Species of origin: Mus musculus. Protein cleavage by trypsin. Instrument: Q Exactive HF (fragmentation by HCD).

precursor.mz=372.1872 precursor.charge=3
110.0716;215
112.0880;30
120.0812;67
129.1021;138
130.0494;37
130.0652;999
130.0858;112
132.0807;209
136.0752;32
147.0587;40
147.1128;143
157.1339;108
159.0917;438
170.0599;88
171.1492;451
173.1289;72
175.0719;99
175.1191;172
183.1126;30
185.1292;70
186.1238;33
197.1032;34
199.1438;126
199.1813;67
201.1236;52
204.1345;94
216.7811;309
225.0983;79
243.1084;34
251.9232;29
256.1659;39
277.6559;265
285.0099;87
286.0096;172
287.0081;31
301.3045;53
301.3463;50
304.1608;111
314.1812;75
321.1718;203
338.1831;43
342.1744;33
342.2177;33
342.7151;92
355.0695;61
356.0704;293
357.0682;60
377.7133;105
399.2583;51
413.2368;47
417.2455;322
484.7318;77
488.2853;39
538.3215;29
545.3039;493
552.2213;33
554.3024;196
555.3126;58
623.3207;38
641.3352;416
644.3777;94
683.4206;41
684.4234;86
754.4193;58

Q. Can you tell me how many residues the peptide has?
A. Length: 9 residues.

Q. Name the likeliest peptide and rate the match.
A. WCALSHLER
Confidence: near certain
Also possible: none

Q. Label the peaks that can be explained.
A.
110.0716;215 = imm. H
112.0880;30 = imm. R-NH3
120.0812;67 = ?
129.1021;138 = ?
130.0494;37 = ?
130.0652;999 = ?
130.0858;112 = ?
132.0807;209 = ?
136.0752;32 = ?
147.0587;40 = ?
147.1128;143 = ?
157.1339;108 = ?
159.0917;438 = imm. W
170.0599;88 = ?
171.1492;451 = ?
173.1289;72 = ?
175.0719;99 = ?
175.1191;172 = y1
183.1126;30 = ?
185.1292;70 = ?
186.1238;33 = ?
197.1032;34 = ?
199.1438;126 = ?
199.1813;67 = ?
201.1236;52 = ?
204.1345;94 = ?
216.7811;309 = ?
225.0983;79 = ?
243.1084;34 = ?
251.9232;29 = ?
256.1659;39 = ?
277.6559;265 = y4++
285.0099;87 = ?
286.0096;172 = ?
287.0081;31 = ?
301.3045;53 = ?
301.3463;50 = ?
304.1608;111 = y2
314.1812;75 = ?
321.1718;203 = y5++
338.1831;43 = internal LSH
342.1744;33 = ?
342.2177;33 = ?
342.7151;92 = ?
355.0695;61 = ?
356.0704;293 = ?
357.0682;60 = ?
377.7133;105 = y6++
399.2583;51 = ?
413.2368;47 = y7++
417.2455;322 = y3
484.7318;77 = ?
488.2853;39 = ?
538.3215;29 = ?
545.3039;493 = ?
552.2213;33 = ?
554.3024;196 = y4
555.3126;58 = ?
623.3207;38 = y5-H2O
641.3352;416 = y5
644.3777;94 = ?
683.4206;41 = ?
684.4234;86 = ?
754.4193;58 = y6

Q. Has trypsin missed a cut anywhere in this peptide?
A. There are none.

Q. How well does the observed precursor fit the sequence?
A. The theoretical m/z is 372.1869, which gives an error of +0.7 ppm.

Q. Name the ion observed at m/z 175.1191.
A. m/z 175.1191 is assigned as y1, that is, the last residue (R), charge 1+.

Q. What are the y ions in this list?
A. y1, y2, y3, y4, y5, y6 and y7.